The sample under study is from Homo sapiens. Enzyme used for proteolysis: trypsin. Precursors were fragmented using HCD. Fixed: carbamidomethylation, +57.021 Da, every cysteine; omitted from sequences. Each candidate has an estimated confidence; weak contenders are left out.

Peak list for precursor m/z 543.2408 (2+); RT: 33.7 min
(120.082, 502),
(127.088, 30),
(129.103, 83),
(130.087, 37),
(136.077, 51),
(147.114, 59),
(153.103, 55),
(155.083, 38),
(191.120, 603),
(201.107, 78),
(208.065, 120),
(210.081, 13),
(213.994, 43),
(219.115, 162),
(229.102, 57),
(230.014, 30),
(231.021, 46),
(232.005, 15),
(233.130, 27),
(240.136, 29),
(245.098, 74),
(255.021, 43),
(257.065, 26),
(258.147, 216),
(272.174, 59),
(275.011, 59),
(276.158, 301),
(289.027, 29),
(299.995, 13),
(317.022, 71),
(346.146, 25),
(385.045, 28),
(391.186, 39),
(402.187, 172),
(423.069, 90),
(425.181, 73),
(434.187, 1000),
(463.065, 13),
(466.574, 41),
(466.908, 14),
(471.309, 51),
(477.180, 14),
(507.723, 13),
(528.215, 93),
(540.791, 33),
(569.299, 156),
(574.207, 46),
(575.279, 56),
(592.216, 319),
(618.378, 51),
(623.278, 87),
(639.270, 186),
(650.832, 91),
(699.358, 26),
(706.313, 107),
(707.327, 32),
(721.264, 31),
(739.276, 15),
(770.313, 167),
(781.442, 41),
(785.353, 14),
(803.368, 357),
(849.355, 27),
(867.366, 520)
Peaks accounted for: imm. F 120.082 | y1-H2O 129.103 | y1-NH3 130.087 | y1 147.114 | a2 191.120 | int(PM-CO) 201.107 | b2 219.115 | int(PM) 229.102 | y2-H2O 258.147 | y2 276.158 | y3 391.186 | y7-CH4SO^2+ 402.187 | y7-H2O^2+ 425.181 | y7^2+ 434.187 | y8^2+ 507.723 | int(PMTM(+15.99)D) 592.216 | y5 639.270 | y6-CH4SO 706.313 | int(PMTM(+15.99)DE) 721.264 | y6 770.313 | y7-CH4SO 803.368 | y7-H2O 849.355 | y7 867.366
Call: AFPMTM(+15.99)DEK - 75%; else AFPM(+15.99)TMDEK - 25%
The fragments leave the site open.
From protein: Cullin-3 (CUL3, Q13618); Protein positions: 20-28; Organism: Homo sapiens; Measured neutral mass: 1084.467 Da